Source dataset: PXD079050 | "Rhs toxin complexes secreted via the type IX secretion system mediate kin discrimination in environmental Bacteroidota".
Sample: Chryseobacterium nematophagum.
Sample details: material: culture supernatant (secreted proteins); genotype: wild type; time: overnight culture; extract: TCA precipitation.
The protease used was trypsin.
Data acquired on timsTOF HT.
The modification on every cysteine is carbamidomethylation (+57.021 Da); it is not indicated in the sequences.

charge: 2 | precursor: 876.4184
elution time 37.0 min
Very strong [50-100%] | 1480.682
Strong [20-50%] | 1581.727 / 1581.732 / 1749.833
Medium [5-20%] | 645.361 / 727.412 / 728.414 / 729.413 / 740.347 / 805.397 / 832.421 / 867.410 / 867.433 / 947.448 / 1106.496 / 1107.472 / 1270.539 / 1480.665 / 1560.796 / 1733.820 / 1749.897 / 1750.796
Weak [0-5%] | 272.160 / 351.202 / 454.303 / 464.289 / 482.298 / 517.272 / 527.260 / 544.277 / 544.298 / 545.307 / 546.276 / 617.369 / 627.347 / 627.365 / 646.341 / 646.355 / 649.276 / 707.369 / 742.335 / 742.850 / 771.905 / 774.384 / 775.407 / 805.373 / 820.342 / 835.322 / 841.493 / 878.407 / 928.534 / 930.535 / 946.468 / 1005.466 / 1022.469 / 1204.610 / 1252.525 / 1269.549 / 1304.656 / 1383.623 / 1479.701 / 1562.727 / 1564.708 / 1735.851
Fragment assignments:
y4	545.307
y5	646.355
y6	775.407
y7	832.421
y8	947.448
y9	1107.472
y10	1270.539
y11	1383.623
y12	1480.665
y13	1581.727
b3	272.160
b5	482.298
b6	645.361
b7	805.397
b10	1106.496
y10-H2O	1252.525
y13-NH3	1564.708
b4-H2O	351.202
b5-H2O	464.289
b6-H2O	627.347
a5	454.303
a6	617.369
precursor-H2O++	867.410
Best candidate: GLTPIYCN(deam)GETLEQR
How sure: secure, 99%
Mods: deamidation on N8; Elemental formula: C74H118N20O27S; Precursor mass error: +1.5 ppm; Share of listed intensity explained: 31%; Backbone bonds with an ion: 10 of 14; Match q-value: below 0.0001; Species: Chryseobacterium nematophagum; Neutral mass: 1750.822 Da; Order taken from the database: G1-L2, L12-R15